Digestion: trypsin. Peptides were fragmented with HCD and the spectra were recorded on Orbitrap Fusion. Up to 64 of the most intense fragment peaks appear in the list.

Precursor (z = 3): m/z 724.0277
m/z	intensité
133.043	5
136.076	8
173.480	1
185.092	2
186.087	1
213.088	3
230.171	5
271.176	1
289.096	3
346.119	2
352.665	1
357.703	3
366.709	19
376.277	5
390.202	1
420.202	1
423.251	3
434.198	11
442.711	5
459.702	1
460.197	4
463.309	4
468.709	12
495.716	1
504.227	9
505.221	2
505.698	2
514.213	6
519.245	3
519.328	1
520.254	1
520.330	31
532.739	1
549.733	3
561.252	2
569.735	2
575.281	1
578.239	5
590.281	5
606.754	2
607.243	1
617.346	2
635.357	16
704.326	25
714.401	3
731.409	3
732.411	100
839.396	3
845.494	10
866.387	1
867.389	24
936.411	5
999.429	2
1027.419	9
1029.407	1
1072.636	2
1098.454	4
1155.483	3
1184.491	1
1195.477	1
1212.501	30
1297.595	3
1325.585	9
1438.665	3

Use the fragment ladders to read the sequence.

At charge 3+, a precursor m/z of 724.0277 gives a neutral mass of 2169.061 Da.

With water plus a proton (19.018) as the starting point, the y ladder from the C-terminus reads:
y1 376.277: +357.259 = K(+229.16)
y2 463.309: +87.032 = S
y3 520.330: +57.021 = G
y4 635.357: +115.027 = D
y5 732.411: +97.054 = P
y6 845.494: +113.083 = L/I
Spacing between the final y ion and MH+: 1324.57 = an unresolved gap

b ladder (N-terminus first), start = proton (1.007):
b1 390.202: +389.195 = C(+57.02) with the terminal +229.16
b2 519.245: +129.043 = E
b3 590.281: +71.036 = A
b4 704.326: +114.045 = N
b5 867.389: +163.063 = Y
b6 1027.419: +160.030 = C(+57.02)
b7 1098.454: +71.035 = A
b8 1155.483: +57.029 = G
b9 1212.501: +57.018 = G
b10 1325.585: +113.084 = L/I
b11 1438.665: +113.080 = L/I

Assigned peptide (+229.16)-C(+57.02)EANYC(+57.02)AGGLLPDGSK(+229.16), theoretical mass 2169.060 Da. The mass differences alone cannot distinguish L from I.

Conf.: near certain, 99%
Peaks accounted for:
y1 376.277
y2 463.309
y3 520.330
y4 635.357
y5 732.411
y5^2 366.709
y6 845.494
y6^2 423.251
b1 390.202
b2 519.245
b3 590.281
b4 704.326
b5 867.389
b6 1027.419
b7 1098.454
b8 1155.483
b9 1212.501
b10 1325.585
b11 1438.665
y4-H2O 617.346
y5-H2O 714.401
y5-H2O^2 357.703
b9-NH3 1195.477
a5 839.396
a6 999.429
a10 1297.595
PD-CO internal 185.092
AN internal 186.087
PD internal 213.088
C(+57.02)AG internal 289.096
C(+57.02)AGG internal 346.119
imm(C(cam)) 133.043
imm(Y) 136.076
cleaved tag 230.171